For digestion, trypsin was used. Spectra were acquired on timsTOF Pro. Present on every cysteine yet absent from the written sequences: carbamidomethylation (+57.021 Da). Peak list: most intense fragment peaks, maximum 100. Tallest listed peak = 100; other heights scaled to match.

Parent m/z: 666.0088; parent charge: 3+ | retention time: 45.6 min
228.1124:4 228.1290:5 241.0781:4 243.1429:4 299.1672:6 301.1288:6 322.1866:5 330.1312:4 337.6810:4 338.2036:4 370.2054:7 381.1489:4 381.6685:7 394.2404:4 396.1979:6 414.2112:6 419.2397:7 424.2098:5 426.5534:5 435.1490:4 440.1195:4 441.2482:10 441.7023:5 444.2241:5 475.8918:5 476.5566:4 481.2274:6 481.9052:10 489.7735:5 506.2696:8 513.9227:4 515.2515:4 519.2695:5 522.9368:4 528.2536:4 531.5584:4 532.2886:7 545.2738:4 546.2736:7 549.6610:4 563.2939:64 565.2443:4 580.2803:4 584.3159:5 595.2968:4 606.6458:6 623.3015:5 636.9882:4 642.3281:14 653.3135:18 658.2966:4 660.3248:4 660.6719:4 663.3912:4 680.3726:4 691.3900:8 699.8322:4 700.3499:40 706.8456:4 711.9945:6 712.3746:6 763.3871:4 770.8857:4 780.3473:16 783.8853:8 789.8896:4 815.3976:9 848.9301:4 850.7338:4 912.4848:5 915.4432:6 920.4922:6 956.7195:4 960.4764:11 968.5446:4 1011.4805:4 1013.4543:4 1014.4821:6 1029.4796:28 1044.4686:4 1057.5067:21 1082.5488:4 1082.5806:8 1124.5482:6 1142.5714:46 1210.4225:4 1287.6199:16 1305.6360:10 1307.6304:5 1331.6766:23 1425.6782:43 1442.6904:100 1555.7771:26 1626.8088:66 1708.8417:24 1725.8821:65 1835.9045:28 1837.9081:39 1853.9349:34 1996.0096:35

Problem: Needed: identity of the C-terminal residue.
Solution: R (arginine).

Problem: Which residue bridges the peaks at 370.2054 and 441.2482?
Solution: The two peaks differ by 71.0428; this matches alanine (A), residue mass 71.0371.

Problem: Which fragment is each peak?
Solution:
1442.6904  y12
1626.8088  y14
1725.8821  y15
563.2939  y5
1142.5714  y10
1425.6782  y12-NH3
700.3499  y6
1996.0096  precursor
1853.9349  y16
1835.9045  y16-H2O
1029.4796  y9
1555.7771  y13
1708.8417  y15-NH3
653.3135  y11²⁺
1287.6199  y11-H2O
642.3281  y17³⁺
441.2482  b5
1305.6360  y11
691.3900  b7
506.2696  y4
370.2054  b4
419.2397  y3
546.2736  y5-NH3
532.2886  b10-H2O²⁺
915.4432  y8
301.1288  internal-HY
414.2112  internal-LHY
1124.5482  y10-H2O
322.1866  y2
337.6810  b7-NH3²⁺
243.1429  a3
515.2515  y9²⁺
528.2536  internal-HYLN
660.3248  precursor-NH3³⁺
663.3912  a7
1011.4805  y9-H2O

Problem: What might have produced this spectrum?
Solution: AAQVALHYLNTNHGSPFR (confidence 99%)